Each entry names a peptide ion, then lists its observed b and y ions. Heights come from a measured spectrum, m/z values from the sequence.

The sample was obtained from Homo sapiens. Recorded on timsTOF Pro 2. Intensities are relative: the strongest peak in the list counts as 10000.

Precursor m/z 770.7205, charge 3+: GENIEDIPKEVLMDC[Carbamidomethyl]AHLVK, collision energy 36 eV
- 301.114; I=4761 b3
- 414.198; I=5454 b4
- 487.233; I=3635 y8++
- 496.324; I=3074 y4
- 543.241; I=5195 b5
- 543.775; I=8530 y9++
- 563.275; I=5586 b10++
- 567.361; I=4546 y5
- 593.310; I=3376 y10++
- 612.809; I=995 b11++
- 657.831; I=5020 y11++
- 658.268; I=4243 b6
- 669.351; I=3594 b12++
- 721.878; I=4458 y12++
- 727.392; I=4719 y6
- 770.405; I=6665 y13++
- 771.352; I=3291 b7
- 792.385; I=2424 b14++
- 826.947; I=5063 y14++
- 842.419; I=5322 y7
- 872.400; I=2251 b15++
- 884.460; I=10000 y15++
- 948.982; I=8442 y16++
- 973.459; I=4675 y8
- 976.448; I=3550 b17++
- 1005.524; I=2164 y17++
- 1032.990; I=4590 b18++
- 1062.545; I=6060 y18++
- 1082.524; I=2424 b19++
- 1086.543; I=4285 y9
- 1125.542; I=3159 b10
- 1185.612; I=2122 y10
- 1224.611; I=952 b11
- 1314.654; I=433 y11
- 1337.695; I=2554 b12
- 1468.735; I=1862 b13
- 1583.762; I=1991 b14

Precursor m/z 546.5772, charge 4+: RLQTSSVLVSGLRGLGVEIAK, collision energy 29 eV
- 218.150; I=1348 y2
- 250.153; I=2201 b4++
- 270.192; I=1334 b2
- 293.669; I=1995 b5++
- 331.234; I=1472 y3
- 337.185; I=2146 b6++
- 398.251; I=1775 b3
- 443.261; I=1541 b8++
- 460.277; I=1100 y4
- 499.299; I=977 b4
- 528.332; I=2339 y10++
- 556.843; I=5420 y11++
- 559.345; I=1251 y5
- 586.331; I=2642 b5
- 600.359; I=8872 y12++
- 616.366; I=853 y6
- 649.893; I=10000 y13++
- 673.363; I=7661 b6
- 706.435; I=8472 y14++
- 755.969; I=2627 y15++
- 772.431; I=9863 b7
- 784.468; I=949 b15++
- 786.472; I=1059 y8
- 799.485; I=1733 y16++
- 843.001; I=619 y17++
- 885.515; I=2449 b8
- 983.576; I=908 b19++
- 984.584; I=1279 b9
- 1055.657; I=633 y10
- 1199.711; I=633 y12

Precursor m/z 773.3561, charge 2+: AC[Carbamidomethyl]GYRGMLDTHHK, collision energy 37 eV
- 284.172; I=10000 y2
- 421.231; I=4827 y3
- 522.278; I=3909 y4
- 608.261; I=4253 b5
- 637.305; I=5171 y5
- 1024.434; I=6265 b9
- 1125.482; I=4827 b10
- 1262.541; I=2759 b11

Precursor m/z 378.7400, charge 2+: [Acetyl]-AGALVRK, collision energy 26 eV
- 242.114; I=3899 b3
- 303.214; I=4238 y2
- 402.282; I=10000 y3
- 515.366; I=6577 y4
- 586.404; I=5356 y5
- 610.367; I=1051 b6
- 643.425; I=8135 y6

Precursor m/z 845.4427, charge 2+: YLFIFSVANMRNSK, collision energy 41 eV
- 277.155; I=10000 b2
- 424.223; I=6729 b3
- 504.289; I=4644 y4
- 537.307; I=4360 b4
- 635.329; I=4739 y5
- 684.376; I=4880 b5
- 749.372; I=5640 y6
- 771.408; I=4265 b6
- 820.409; I=3838 y7
- 870.476; I=5732 b7
- 919.478; I=5073 y8
- 941.513; I=569 b8
- 1006.510; I=4456 y9
- 1153.578; I=4788 y10
- 1266.662; I=3650 y11
- 1342.698; I=3555 b11
- 1413.731; I=1991 y12
- 1543.773; I=1090 b13

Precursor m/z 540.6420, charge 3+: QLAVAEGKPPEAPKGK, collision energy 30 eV
- 313.187; I=3901 b3
- 412.237; I=10000 y8++
- 429.282; I=4197 y4
- 476.285; I=2852 y9++
- 483.293; I=3345 b5
- 500.319; I=3247 y5
- 504.795; I=3835 y10++
- 569.317; I=2983 y11++
- 604.835; I=5015 y12++
- 629.362; I=4590 y6
- 654.370; I=4624 y13++
- 689.888; I=5508 y14++
- 726.414; I=7510 y7
- 823.467; I=3376 y8
- 1008.584; I=3738 y10
- 1208.663; I=5474 y12

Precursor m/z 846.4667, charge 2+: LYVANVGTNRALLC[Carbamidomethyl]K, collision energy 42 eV
- 307.143; I=3286 y2
- 376.223; I=10000 b3
- 420.228; I=5713 y3
- 447.260; I=5215 b4
- 533.312; I=6357 y4
- 561.303; I=6572 b5
- 660.372; I=6357 b6
- 717.393; I=5215 b7
- 874.493; I=3857 y7
- 975.540; I=1929 y8
- 1032.562; I=6284 y9
- 1131.630; I=3000 y10
- 1159.622; I=4856 b11
- 1245.673; I=4714 y11
- 1272.706; I=1714 b12
- 1316.710; I=3286 y12
- 1385.790; I=4072 b13

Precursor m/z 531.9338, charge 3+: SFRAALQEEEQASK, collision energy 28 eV
- 234.145; I=5254 y2
- 267.145; I=7324 b5++
- 305.182; I=4646 y3
- 323.687; I=7222 b6++
- 433.241; I=5254 y4
- 462.246; I=5151 b4
- 474.717; I=8789 y8++
- 533.283; I=7729 b5
- 562.283; I=5557 y5
- 602.296; I=3030 y11++
- 646.367; I=8535 b6
- 680.347; I=3989 y12++
- 680.828; I=6416 b12++
- 691.326; I=4597 y6
- 774.426; I=7881 b7
- 820.368; I=10000 y7
- 903.468; I=4041 b8
- 948.427; I=4900 y8
- 1032.511; I=2222 b9